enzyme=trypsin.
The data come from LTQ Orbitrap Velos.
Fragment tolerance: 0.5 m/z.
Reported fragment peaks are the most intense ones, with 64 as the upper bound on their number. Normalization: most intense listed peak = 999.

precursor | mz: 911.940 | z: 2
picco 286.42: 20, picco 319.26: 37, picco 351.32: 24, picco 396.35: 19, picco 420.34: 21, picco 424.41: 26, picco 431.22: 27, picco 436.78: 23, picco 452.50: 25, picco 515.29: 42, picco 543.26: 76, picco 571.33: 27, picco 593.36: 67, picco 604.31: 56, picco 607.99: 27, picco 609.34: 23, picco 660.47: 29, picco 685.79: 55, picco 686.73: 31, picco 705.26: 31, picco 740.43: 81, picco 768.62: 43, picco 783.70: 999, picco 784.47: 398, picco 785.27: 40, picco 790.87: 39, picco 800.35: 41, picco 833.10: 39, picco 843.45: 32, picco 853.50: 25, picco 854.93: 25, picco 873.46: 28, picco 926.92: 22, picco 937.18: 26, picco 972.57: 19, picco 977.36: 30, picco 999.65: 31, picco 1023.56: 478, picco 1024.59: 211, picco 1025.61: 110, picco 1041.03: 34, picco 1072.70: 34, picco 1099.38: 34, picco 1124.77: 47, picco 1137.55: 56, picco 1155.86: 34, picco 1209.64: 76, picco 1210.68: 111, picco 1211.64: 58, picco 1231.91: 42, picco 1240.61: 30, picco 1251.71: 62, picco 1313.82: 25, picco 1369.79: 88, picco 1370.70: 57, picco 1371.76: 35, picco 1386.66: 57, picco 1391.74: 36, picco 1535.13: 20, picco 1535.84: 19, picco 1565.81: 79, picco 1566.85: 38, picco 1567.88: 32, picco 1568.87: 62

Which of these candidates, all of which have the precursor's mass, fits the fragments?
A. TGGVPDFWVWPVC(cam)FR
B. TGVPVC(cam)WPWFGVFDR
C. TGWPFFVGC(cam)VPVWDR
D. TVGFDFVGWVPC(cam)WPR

Answer B: TGVPVC(cam)WPWFGVFDR.

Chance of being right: 99%
Annotation:
ion	m/z
y5	593.36
y6	740.43
y8	1023.56
y9	1209.64
y10	1369.79
y12	1565.81
y12++	783.70
y13++	833.10
b7	800.35
b12	1386.66
y8 M+1	1024.59
y10 M+1	1370.70
y12 M+1	1566.85